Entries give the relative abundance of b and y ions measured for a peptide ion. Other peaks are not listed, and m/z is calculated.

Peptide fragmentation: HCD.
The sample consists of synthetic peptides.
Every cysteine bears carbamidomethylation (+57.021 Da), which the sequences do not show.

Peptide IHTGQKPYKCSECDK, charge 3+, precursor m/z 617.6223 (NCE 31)
147.11 (7) y1
251.15 (51) b2
352.20 (7) b3
750.33 (30) y12++
798.28 (11) y6
800.86 (100) y13++
1186.49 (14) y9

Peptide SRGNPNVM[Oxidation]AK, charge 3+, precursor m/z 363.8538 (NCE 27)
147.11 (16) y1
218.15 (9) y2
244.14 (5) b2
338.18 (21) y6++
363.19 (30) b7++
365.19 (15) y3
415.20 (100) b4
464.25 (22) y4
578.30 (10) y5
626.30 (5) b6

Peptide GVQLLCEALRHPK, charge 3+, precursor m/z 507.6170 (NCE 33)
147.11 (33) y1
157.10 (62) b2
191.12 (5) y3++
244.17 (100) y2
285.16 (35) b3
361.23 (4) y6++
381.22 (11) y3
398.24 (4) b4
425.75 (9) y7++
505.76 (73) y8++
537.33 (8) y4
562.31 (88) y9++
618.85 (92) y10++
650.41 (4) y5
682.88 (94) y11++
721.45 (9) y6
732.41 (11) y12++
850.49 (10) y7
984.52 (6) b9
1010.52 (14) y8